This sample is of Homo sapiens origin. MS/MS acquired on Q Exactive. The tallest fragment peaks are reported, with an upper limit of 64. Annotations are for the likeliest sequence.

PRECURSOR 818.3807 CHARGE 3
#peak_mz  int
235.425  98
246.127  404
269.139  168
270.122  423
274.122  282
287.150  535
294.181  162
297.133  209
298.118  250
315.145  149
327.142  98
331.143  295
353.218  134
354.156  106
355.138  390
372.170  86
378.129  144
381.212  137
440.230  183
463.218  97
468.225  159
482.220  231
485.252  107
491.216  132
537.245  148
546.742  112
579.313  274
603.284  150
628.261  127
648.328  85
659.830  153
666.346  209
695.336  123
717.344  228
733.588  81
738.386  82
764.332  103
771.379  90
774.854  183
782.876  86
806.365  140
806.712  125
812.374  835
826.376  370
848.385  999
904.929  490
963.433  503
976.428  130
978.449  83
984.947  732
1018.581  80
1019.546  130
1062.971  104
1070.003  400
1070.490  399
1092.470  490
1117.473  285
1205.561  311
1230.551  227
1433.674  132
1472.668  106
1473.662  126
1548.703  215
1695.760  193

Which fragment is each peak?
* 246.127 = int(LC[Carbamidomethyl]-CO)
* 274.122 = int(LC[Carbamidomethyl])
* 287.150 = a2
* 294.181 = y2
* 297.133 = b2-H2O
* 298.118 = b2-NH3
* 315.145 = b2
* 331.143 = int(GLC[Carbamidomethyl])
* 354.156 = b3-H2O
* 355.138 = b3-NH3
* 372.170 = b3
* 378.129 = int(FDD)
* 381.212 = y3
* 468.225 = b4-NH3
* 482.220 = y8++
* 485.252 = b4
* 491.216 = int(IFDD)
* 546.742 = y9++
* 579.313 = y5
* 603.284 = y10++
* 628.261 = b5-NH3
* 648.328 = y6-H2O
* 659.830 = y11++
* 666.346 = y6
* 717.344 = y12++
* 774.854 = y13++
* 812.374 = precursor-H2O+++
* 826.376 = y7
* 848.385 = y14++
* 904.929 = y15++
* 963.433 = y8
* 976.428 = y16-NH3++
* 984.947 = y16++
* 1070.003 = y18++
* 1070.490 = y18++ 13C
* 1092.470 = y9
* 1117.473 = b9-H2O
* 1205.561 = y10
* 1230.551 = b10-H2O
* 1433.674 = y12
* 1473.662 = b12-NH3
* 1548.703 = y13
* 1695.760 = y14

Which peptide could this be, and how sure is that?
QWGLC[Carbamidomethyl]IFDDIIEHC[Carbamidomethyl]SPTSFK (0.99)